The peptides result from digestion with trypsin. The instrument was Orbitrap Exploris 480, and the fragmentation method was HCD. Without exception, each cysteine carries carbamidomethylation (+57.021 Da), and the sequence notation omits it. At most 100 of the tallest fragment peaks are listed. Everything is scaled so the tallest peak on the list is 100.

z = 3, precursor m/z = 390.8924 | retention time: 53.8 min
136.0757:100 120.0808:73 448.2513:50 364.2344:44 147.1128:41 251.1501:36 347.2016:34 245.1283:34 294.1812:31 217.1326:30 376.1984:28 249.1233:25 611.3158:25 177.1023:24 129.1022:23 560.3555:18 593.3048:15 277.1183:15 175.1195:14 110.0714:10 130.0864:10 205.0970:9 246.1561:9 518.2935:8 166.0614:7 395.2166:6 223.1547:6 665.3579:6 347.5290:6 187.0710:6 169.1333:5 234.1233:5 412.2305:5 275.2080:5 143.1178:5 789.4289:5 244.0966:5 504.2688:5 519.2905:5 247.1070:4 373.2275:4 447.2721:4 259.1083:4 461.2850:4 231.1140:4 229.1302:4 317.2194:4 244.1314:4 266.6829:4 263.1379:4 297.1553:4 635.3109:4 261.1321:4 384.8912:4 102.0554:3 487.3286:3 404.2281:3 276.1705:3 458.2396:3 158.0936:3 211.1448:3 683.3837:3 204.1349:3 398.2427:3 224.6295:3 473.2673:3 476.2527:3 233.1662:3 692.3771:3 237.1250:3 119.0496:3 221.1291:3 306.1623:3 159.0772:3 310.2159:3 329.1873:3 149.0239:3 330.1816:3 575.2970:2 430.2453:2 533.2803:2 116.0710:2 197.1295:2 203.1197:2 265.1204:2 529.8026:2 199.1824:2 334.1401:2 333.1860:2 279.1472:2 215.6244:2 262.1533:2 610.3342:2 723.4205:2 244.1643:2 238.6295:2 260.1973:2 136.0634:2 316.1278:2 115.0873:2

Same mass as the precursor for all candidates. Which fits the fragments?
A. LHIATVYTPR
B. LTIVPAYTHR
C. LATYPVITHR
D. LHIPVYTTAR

Option D, LHIPVYTTAR. Ion types: b and y; matched: 4 for A, 1 for B, 1 for C and 12 for D.

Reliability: 0.99
Assigned peaks:
  110.0714 imm. H
  136.0757 imm. Y
  158.0936 y_1-NH3
  169.1333 int(PV-CO)
  175.1195 y_1
  197.1295 int(PV)
  211.1448 int(IP)
  215.6244 y_4-H2O²⁺
  223.1547 a_2
  224.6295 y_4²⁺
  229.1302 y_2-NH3
  237.1250 int(YT-CO)
  246.1561 y_2
  247.1070 int(YT-H2O)
  251.1501 b_2
  263.1379 int(VY)
  265.1204 int(YT)
  297.1553 y_5-H2O²⁺
  306.1623 y_5²⁺
  330.1816 y_3-NH3
  347.2016 y_3
  364.2344 b_3
  384.8912 prec-H2O³⁺
  395.2166 y_7-H2O²⁺
  430.2453 y_4-H2O
  447.2721 int(HIPV)
  448.2513 y_4
  461.2850 b_4
  560.3555 b_5
  593.3048 y_5-H2O
  611.3158 y_5
  692.3771 y_6-H2O
  723.4205 b_6
  789.4289 y_7-H2O